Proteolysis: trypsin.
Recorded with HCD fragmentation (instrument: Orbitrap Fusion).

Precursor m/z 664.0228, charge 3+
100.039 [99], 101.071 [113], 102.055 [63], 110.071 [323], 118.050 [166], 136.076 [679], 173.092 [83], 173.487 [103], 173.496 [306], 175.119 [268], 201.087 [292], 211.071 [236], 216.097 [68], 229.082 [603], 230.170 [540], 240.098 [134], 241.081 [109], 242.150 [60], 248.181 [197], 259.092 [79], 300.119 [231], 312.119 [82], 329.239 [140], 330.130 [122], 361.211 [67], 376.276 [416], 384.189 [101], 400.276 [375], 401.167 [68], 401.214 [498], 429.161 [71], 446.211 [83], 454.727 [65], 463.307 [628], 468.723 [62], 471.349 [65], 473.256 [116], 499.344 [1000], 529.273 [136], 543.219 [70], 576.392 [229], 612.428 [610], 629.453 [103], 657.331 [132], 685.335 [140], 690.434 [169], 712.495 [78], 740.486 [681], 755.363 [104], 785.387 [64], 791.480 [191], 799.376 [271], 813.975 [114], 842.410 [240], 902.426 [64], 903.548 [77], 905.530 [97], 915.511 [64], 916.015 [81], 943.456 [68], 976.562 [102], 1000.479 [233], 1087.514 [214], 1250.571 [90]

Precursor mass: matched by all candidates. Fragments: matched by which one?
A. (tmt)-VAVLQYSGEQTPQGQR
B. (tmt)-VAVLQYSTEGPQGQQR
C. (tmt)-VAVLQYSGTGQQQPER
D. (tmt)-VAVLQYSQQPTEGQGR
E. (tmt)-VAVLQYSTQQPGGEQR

C, sequence (tmt)-VAVLQYSGTGQQQPER.

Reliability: firm
Assignments:
mz,ion
175.119,y1 +R
401.214,y3 +PE
529.273,y4 +Q
657.331,y5 +Q
785.387,y6 +Q
842.410,y7 +G
943.456,y8 +T
1000.479,y9 +G
1087.514,y10 +S
1250.571,y11 +Y
329.239,b1 +(tmt)-V
400.276,b2 +A
499.344,b3 +V
612.428,b4 +L
740.486,b5 +Q
903.548,b6 +Y
384.189,y3-NH3
471.349,a3
712.495,a5
216.097,int GTG
242.150,int LQ
101.071,Imm-Q
102.055,Imm-E
136.076,Imm-Y
230.170,tag ion